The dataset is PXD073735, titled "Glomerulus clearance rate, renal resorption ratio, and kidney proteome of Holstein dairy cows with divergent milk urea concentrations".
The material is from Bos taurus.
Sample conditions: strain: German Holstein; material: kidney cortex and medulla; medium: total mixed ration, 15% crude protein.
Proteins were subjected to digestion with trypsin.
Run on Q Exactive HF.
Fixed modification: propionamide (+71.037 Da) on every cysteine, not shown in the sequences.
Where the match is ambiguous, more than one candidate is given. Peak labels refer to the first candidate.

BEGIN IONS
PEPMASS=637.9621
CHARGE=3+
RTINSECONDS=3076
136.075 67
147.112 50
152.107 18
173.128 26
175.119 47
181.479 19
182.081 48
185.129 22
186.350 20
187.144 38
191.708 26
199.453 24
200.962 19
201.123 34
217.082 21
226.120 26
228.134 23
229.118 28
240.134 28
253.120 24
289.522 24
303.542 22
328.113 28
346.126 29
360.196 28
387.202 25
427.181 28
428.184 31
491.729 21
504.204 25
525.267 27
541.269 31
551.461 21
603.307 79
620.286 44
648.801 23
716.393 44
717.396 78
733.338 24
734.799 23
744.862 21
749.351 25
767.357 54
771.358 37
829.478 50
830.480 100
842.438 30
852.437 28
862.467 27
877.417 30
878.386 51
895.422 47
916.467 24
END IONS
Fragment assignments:
m/z 147.112: y1 +K
m/z 620.286: y5
m/z 767.357: y6 +F
m/z 895.422: y7 +Q
m/z 240.134: b2 +(-17.03)-QK
m/z 387.202: b3 +F
m/z 771.358: b7
m/z 749.351: y6-H2O
m/z 878.386: y7-NH3
Top hit: (-17.03)-QKFETPGVM(+15.99)QFTNEEK
Certainty: strong, 90%
Mass error: -3.9 ppm
Matched intensity: 20%
Bonds covered: 7 of 15